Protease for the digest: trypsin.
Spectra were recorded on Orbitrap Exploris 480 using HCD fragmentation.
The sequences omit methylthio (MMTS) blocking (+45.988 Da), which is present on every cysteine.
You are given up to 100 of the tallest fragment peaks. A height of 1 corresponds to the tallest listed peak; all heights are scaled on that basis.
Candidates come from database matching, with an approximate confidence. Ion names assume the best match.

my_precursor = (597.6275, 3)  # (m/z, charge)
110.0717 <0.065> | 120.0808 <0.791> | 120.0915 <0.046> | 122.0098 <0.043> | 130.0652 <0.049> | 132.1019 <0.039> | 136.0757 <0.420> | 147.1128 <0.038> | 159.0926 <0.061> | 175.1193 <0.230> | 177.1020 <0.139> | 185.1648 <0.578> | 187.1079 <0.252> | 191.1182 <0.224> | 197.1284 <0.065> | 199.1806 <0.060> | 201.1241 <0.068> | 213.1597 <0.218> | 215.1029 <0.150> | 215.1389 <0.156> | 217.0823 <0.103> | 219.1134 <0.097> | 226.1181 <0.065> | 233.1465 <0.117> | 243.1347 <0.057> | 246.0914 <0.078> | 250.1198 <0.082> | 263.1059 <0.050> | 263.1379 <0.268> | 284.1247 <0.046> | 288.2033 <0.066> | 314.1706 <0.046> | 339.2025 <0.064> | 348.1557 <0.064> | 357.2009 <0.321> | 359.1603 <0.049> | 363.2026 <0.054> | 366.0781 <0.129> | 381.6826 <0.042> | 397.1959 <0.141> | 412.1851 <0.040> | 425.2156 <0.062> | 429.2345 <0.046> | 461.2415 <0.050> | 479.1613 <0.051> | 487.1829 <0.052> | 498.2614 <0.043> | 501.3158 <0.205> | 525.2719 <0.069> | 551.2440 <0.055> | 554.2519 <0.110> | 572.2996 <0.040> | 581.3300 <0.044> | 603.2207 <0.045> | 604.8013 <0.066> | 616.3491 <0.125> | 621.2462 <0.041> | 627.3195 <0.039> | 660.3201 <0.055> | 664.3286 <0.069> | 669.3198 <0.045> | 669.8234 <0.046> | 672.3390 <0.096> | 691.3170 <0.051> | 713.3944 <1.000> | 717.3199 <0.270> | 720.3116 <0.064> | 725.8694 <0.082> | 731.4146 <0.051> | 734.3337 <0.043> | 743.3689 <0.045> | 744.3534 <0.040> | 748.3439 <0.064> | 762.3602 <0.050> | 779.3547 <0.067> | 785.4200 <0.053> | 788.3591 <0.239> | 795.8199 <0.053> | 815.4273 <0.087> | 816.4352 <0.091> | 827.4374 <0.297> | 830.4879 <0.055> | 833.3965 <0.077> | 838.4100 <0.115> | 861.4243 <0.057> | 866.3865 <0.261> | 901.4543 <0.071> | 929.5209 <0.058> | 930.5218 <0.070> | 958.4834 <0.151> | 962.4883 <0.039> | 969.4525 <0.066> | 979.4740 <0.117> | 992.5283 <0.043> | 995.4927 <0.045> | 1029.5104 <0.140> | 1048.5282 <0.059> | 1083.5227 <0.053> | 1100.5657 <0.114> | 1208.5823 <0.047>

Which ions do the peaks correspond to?
- 175.1193: y1+ +R
- 288.2033: y2+ +L
- 501.3158: y4+ +NV
- 616.3491: y5+ +D
- 713.3944: y6+ +P
- 357.2009: y6++
- 827.4374: y7+ +N
- 958.4834: y8+ +M
- 1029.5104: y9+ +A
- 1100.5657: y10+ +A
- 213.1597: b2+ +LV
- 429.2345: b4+ +TD
- 691.3170: b6+ +CI
- 762.3602: b7+ +A
- 833.3965: b8+ +A
- 1083.5227: y10-NH3+
- 185.1648: a2+
- 366.0781: internal TDC
- 479.1613: internal TDCI

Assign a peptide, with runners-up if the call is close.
{"LVTDCIAAMNPDNVLR": 0.99}

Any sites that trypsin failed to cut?
None.